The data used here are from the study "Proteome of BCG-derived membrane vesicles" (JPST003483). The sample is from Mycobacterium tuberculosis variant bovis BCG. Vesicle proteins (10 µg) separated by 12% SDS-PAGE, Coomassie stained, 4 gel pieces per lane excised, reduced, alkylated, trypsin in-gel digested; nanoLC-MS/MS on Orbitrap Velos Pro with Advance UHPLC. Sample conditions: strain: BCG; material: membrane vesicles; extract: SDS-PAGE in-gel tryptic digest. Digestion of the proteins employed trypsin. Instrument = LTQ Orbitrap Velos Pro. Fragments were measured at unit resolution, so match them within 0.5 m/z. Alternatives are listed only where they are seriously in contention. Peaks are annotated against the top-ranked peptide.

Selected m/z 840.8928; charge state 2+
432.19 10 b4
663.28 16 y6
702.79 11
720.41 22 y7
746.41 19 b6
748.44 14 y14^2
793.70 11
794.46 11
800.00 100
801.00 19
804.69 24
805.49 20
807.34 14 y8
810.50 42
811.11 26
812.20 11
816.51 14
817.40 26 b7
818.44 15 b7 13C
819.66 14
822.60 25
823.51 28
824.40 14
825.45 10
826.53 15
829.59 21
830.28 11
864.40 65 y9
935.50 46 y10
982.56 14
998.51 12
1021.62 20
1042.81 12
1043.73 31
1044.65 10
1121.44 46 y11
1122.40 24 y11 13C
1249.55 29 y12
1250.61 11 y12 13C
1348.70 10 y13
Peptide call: NAFVQWAGSGSESANR (confident, 99%)
Modified residues: none | Formula: C71H105N23O25 | Calculated monoisotopic mass: 1679.7652 Da | Explained intensity: 41% | Bond coverage: 9 of 15 | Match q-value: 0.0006 | Protein match: Ribosomal RNA small subunit methyltransferase A (ksgA, P9WH07) | Taxon: Mycobacterium tuberculosis | Order taken from the database: N1-A2, S11-R16